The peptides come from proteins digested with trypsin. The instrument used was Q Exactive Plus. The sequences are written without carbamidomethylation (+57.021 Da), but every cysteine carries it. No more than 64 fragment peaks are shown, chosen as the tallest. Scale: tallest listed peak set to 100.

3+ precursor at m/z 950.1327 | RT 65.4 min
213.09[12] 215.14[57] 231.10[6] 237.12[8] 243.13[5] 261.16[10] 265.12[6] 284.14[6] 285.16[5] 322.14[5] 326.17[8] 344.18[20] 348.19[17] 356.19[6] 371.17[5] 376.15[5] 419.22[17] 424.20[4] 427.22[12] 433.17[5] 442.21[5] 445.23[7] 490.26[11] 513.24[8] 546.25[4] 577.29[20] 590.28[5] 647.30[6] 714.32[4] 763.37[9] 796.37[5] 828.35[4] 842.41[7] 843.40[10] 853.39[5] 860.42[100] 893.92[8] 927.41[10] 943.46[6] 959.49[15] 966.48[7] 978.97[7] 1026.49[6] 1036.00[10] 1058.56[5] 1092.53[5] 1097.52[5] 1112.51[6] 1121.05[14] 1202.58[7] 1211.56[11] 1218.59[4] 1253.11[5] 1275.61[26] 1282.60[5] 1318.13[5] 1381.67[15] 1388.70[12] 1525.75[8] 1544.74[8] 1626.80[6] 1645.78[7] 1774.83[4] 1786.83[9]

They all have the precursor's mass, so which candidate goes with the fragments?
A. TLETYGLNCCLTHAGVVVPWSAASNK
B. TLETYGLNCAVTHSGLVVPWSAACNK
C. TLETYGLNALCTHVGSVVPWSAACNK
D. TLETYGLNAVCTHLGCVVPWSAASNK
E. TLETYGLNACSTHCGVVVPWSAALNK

Option: D; peptide: TLETYGLNAVCTHLGCVVPWSAASNK. Looking at matched b and y ions, we get 18 for A, 14 for B, 13 for C, 25 for D and 11 for E.

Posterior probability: 0.99
Fragment matches:
ion	m/z
internal ET-H2O	213.09
b(2)	215.14
internal ET	231.10
y(5)-NH3(2+)	237.12
y(2)	261.16
internal TY	265.12
internal PW	284.14
internal GLN	285.16
internal TYG	322.14
b(3)-H2O	326.17
b(3)	344.18
y(3)	348.19
internal GLNA	356.19
internal PWS	371.17
y(4)	419.22
b(4)-H2O	427.22
internal PWSA	442.21
b(4)	445.23
y(5)	490.26
internal PWSAA	513.24
y(6)	577.29
b(5)-H2O	590.28
b(6)-H2O	647.30
y(7)	763.37
y(8)-H2O	842.41
y(8)-NH3	843.40
y(8)	860.42
y(16)(2+)	893.92
y(17)(2+)	943.46
y(9)	959.49
y(18)(2+)	978.97
y(19)(2+)	1036.00
y(10)	1058.56
y(20)(2+)	1092.53
y(21)(2+)	1121.05
y(22)(2+)	1202.58
y(11)	1218.59
y(12)	1275.61
y(13)	1388.70
y(14)	1525.75
y(15)	1626.80
y(16)	1786.83